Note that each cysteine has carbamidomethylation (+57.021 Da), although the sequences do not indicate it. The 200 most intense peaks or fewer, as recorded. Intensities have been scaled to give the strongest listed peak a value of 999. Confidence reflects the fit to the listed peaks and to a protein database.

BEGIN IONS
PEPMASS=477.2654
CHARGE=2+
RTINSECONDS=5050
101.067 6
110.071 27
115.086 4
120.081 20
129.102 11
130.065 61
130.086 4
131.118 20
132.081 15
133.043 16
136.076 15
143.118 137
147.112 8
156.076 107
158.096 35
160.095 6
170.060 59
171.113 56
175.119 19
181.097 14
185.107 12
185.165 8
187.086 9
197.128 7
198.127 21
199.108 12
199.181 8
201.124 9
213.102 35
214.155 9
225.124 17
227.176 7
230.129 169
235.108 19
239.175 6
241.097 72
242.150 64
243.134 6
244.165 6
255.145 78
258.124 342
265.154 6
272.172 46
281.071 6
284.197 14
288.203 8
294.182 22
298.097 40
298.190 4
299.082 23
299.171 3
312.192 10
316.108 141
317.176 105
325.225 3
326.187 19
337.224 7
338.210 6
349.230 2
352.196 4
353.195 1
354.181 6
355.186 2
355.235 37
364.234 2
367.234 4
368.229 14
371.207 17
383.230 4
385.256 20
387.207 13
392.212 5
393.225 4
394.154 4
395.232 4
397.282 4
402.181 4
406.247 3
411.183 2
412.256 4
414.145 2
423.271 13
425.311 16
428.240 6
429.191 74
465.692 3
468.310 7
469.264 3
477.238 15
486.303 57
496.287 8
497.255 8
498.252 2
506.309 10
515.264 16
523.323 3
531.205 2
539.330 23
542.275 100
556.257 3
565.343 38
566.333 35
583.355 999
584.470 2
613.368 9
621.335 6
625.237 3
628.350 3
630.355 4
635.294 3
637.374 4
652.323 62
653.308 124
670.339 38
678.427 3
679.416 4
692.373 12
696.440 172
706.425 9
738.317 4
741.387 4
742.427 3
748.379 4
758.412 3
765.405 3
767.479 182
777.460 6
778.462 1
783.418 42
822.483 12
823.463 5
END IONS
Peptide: GIIQLLCH
Confidence: low
Next best: GLIQLLCH (low)
These differ only by I and L, which have the same mass.
Interpreted peaks, taking the likeliest candidate: 156.08: y1 | 316.11: y2 | 429.19: y3 | 542.28: y4 | 670.34: y5 | 783.42: y6 | 392.21: y6^2+ | 171.11: b2 | 284.20: b3 | 412.26: b4 | 298.10: y2-H2O | 411.18: y3-H2O | 653.31: y5-NH3 | 395.23: b4-NH3 | 143.12: a2 | 355.24: internal IIQ | 387.21: internal LLC | 515.26: internal QLLC | 110.07: imm. H | 133.04: imm. C(cam)

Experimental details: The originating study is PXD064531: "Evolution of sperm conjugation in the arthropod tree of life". Sample details: organism: Cuerna striata; material: spermatostyles (pooled from several males); extract: SDS-PAGE gel slice, in-gel tryptic digest; fraction: gel slice 2. The protein sample was treated with trypsin for digestion. Measured on Orbitrap Fusion Lumos.